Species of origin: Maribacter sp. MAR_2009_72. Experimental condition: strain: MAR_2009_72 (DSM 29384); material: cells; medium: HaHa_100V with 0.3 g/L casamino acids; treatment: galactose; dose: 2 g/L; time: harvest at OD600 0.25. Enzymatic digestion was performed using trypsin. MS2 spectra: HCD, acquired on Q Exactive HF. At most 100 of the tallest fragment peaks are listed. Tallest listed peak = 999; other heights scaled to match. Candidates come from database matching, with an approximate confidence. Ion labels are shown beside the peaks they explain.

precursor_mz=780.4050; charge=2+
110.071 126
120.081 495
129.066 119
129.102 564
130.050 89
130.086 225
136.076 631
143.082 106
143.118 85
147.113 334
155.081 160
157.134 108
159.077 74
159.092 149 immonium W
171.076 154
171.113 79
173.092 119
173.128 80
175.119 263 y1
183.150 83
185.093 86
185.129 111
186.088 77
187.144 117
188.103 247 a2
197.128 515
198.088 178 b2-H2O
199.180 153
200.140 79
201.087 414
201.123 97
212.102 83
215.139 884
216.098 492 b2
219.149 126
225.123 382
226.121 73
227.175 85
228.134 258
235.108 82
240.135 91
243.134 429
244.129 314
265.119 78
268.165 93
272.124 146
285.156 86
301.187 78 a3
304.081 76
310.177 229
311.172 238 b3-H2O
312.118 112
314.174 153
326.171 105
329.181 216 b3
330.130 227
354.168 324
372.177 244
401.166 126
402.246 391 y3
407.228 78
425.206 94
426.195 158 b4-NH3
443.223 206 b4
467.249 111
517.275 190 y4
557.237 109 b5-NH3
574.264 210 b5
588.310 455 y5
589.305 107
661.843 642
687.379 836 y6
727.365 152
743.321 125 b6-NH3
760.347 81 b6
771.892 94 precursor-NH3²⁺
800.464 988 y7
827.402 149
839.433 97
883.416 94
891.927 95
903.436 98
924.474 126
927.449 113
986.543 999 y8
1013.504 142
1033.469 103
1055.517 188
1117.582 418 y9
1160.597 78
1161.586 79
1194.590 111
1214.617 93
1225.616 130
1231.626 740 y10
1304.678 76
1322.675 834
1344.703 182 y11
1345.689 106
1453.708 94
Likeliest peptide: NTLNMWIVADNLR [0.99]
Molecular formula: C68H110N20O20S; Precursor error: +1.8 ppm; Share of listed intensity explained: 36%